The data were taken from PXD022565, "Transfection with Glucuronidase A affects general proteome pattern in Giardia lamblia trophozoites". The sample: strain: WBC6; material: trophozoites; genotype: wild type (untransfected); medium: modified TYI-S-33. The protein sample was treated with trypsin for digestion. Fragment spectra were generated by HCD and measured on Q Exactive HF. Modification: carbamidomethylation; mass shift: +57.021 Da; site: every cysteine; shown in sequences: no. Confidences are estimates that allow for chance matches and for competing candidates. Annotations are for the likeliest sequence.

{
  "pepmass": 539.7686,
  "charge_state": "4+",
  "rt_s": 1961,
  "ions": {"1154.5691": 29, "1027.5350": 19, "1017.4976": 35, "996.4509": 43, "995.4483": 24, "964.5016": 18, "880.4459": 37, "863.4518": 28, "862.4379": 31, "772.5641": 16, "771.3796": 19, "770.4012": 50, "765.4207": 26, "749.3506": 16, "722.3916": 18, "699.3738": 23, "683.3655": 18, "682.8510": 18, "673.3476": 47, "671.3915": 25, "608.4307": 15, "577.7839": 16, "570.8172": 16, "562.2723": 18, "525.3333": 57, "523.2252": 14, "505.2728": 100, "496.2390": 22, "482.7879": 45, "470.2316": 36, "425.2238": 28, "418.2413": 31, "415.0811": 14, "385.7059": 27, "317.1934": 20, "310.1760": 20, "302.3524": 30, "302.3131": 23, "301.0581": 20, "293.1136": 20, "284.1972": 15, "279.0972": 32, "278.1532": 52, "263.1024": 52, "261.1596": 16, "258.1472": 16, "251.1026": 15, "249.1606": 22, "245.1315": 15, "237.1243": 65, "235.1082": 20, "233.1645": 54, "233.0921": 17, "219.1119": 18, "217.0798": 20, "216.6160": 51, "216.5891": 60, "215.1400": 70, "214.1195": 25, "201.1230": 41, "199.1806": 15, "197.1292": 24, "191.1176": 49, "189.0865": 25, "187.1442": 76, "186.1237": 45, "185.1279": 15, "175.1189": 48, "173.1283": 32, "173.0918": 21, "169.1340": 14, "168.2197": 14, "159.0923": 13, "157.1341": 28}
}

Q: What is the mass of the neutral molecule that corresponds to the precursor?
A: 2155.045 Da. Working: subtract the proton mass 1.00728 from the m/z, then multiply by 4.

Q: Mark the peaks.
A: 175.1189 -> y1 +R; 317.1934 -> y3 +AA; 418.2413 -> y4 +T; 505.2728 -> y5 +S; 765.4207 -> y7 +FI; 880.4459 -> y8 +D; 1017.4976 -> y9 +H; 1154.5691 -> y10 +H; 577.7839 -> y10^2+; 682.8510 -> y12^2+ +PI; 215.1400 -> b2 +LT; 862.4379 -> y8-H2O; 197.1292 -> b2-H2O; 187.1442 -> a2

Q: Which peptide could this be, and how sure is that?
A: LTYDANNPIHHDFISTAAR (0.99)